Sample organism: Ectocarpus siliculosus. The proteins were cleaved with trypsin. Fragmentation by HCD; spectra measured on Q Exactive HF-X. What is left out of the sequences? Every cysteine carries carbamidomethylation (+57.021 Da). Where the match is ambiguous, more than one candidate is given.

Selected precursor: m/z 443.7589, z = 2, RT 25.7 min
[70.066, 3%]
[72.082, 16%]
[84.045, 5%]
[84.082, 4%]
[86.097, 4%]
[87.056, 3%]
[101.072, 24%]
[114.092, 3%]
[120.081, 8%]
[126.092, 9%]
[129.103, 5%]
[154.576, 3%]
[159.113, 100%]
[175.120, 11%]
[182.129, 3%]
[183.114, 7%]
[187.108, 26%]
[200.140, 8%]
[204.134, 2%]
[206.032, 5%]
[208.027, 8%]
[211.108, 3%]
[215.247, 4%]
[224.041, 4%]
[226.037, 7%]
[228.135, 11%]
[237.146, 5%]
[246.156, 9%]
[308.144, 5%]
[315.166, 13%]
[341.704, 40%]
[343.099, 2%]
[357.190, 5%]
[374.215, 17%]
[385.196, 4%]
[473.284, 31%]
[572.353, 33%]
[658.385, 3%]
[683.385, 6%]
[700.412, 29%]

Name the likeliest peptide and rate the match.
SVQVVQAR, 0.99

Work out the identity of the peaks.
175.120 -> y1 | 246.156 -> y2 | 374.215 -> y3 | 473.284 -> y4 | 237.146 -> y4²⁺ | 572.353 -> y5 | 700.412 -> y6 | 187.108 -> b2 | 315.166 -> b3 | 357.190 -> y3-NH3 | 683.385 -> y6-NH3 | 159.113 -> a2 | 200.140 -> int(VQ-CO) | 228.135 -> int(VQ) | 72.082 -> imm. V | 84.045 -> imm. Q-NH3 | 101.072 -> imm. Q

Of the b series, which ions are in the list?
b2 and b3.